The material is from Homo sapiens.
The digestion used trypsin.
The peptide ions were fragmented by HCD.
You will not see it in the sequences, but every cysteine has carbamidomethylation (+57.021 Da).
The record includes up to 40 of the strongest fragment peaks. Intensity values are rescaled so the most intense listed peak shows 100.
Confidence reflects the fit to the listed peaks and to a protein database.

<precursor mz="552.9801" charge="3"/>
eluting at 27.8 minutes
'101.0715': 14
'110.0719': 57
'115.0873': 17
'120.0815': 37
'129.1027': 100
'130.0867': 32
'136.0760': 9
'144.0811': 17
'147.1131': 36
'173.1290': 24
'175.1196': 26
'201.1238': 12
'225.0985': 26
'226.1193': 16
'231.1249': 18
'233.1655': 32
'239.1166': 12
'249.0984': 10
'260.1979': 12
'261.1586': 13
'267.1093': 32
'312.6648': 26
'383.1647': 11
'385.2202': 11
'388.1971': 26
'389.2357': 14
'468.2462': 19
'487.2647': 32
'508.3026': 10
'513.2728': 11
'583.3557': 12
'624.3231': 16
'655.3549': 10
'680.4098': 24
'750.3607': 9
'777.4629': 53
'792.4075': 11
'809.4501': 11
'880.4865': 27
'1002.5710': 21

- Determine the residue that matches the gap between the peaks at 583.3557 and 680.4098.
  With a residue mass of 97.0528, proline (P) matches the gap of 97.0541.

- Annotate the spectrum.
  147.11 is y_1 +K; 260.20 is y_2 +L; 583.36 is y_5 +HSV; 680.41 is y_6 +P; 777.46 is y_7 +P; 389.24 is y_7^2+; 1002.57 is y_9 +PQ; 261.16 is b_2 +IF; 655.35 is b_5 +KHE; 129.10 is y_1-H2O; 130.09 is y_1-NH3; 508.30 is b_4-H2O; 233.17 is a_2; 225.10 is int. HS; 226.12 is int. PQ; 249.10 is int. HE-H2O; 267.11 is int. HE; 101.07 is Q immonium; 110.07 is H immonium; 120.08 is F immonium

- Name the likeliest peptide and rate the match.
  IFKHEPQPPHSVLK
Certainty: 99%

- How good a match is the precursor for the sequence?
  Calculation gives m/z 552.9789, hence an error of +2.2 ppm.

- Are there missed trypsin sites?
  1 in total, after K3.